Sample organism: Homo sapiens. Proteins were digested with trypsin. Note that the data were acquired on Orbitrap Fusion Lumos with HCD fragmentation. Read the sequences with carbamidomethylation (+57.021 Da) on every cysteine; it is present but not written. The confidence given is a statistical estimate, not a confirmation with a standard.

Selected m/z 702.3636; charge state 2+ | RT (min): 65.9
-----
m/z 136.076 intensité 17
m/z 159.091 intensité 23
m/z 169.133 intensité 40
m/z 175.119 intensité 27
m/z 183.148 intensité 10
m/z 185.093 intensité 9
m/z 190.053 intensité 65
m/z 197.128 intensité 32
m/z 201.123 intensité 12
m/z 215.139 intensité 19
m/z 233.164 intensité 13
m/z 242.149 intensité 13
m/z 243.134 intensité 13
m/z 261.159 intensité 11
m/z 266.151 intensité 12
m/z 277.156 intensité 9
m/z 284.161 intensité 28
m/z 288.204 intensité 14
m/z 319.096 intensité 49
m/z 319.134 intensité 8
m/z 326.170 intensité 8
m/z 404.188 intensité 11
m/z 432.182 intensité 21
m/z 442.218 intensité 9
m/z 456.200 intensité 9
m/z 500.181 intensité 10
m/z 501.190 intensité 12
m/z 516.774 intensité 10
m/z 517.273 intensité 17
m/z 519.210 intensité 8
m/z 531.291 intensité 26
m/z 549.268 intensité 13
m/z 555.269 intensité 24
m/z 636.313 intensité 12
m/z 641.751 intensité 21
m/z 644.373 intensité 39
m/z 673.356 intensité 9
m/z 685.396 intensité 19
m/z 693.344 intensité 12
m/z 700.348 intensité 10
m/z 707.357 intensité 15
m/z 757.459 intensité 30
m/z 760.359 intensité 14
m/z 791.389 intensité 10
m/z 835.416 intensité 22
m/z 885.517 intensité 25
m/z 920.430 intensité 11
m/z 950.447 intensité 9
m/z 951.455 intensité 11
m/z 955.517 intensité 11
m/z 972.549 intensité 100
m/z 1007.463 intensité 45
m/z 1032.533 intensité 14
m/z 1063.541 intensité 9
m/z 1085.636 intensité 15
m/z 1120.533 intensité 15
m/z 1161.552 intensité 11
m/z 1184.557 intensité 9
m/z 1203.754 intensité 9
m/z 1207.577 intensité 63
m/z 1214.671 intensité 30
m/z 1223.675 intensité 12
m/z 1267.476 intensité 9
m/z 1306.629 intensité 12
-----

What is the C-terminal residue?
R, that is, arginine.

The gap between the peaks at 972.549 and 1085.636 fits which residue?
They sit 113.087 apart, and that matches leucine or isoleucine (L/I) (residue mass 113.084).

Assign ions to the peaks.
175.12 (y1 +R); 288.20 (y2 +I); 531.29 (y4 +NE); 644.37 (y5 +L); 757.46 (y6 +L); 885.52 (y7 +Q); 972.55 (y8 +S); 1085.64 (y9 +L); 1214.67 (y10 +E); 190.05 (b1 +[Acetyl]-M[Oxidation]); 319.10 (b2 +E); 432.18 (b3 +L); 519.21 (b4 +S); 760.36 (b6 +QL); 955.52 (y8-NH3); 404.19 (a3)

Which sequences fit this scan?
[Acetyl]-M[Oxidation]ELSQLLNEIR (prob. 99%)

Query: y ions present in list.
y1, y2, y4, y5, y6, y7, y8, y9 and y10.

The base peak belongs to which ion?
m/z 972.549 represents y8, namely the last 8 residues (SQLLNEIR), charge 1+.

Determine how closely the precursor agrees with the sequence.
Referenced to the computed m/z of 702.3636, the error is 0.0 ppm.